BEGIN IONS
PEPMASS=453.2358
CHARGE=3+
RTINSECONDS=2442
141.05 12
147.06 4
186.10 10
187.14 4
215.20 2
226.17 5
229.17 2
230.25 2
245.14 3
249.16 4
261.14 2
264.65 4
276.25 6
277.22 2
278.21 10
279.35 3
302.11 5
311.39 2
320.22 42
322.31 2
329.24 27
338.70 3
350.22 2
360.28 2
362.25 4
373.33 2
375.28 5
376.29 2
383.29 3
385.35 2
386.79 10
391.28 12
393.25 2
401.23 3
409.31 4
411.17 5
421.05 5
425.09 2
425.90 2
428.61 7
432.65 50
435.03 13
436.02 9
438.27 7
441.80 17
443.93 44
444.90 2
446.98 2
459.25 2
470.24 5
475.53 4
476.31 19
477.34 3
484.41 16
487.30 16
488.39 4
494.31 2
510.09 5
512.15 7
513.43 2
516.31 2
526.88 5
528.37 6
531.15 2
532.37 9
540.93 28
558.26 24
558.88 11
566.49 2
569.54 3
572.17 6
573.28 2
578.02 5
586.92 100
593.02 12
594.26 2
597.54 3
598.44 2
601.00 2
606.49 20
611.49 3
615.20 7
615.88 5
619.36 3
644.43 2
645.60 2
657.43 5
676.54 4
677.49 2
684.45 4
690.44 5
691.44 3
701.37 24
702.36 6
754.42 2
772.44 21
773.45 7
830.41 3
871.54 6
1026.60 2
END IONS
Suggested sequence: (cam)-KGPFVDEHLMK
Assignment confidence: 0.65
Alternatives: K(cam)GPFVDEHLMK (prob. 0.10)
These differ only in where the modification sits.
Observed mass: 1356.686 Da
Labelled peaks, taking the likeliest candidate:
- y1, 147.06
- y2, 278.21
- y3, 391.28
- y4, 528.37
- y5, 657.43
- y5^2, 329.24
- y6, 772.44
- y6^2, 386.79
- y7, 871.54
- y9^2, 558.26
- y10^2, 586.92
- b1, 186.10
- b4, 487.30
- b6, 701.37
- b7, 830.41
- b8^2, 484.41
- b9^2, 540.93
- b10^2, 606.49
- y2-NH3, 261.14
- y5-H2O^2, 320.22
- b2-NH3, 226.17
- b4-NH3, 470.24
- a2, 215.20
- b4 iso1, 488.39
- b6 iso1, 702.36
- y6 iso1, 773.45

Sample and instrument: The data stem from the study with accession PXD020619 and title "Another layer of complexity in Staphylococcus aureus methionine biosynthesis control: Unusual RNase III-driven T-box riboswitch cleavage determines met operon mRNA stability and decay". The sample analysed here came from Staphylococcus aureus subsp. aureus str. Newman. The sample: strain: Newman; material: cells; medium: chemically defined medium without methionine; treatment: methionine addition after methionine deprivation; dose: 10 mM methionine; time: 60 min after methionine addition; method: Orbitrap Elite, label-free. Protease used: trypsin. The peptide ions were fragmented by CID. Fragment tolerance: 0.5 m/z.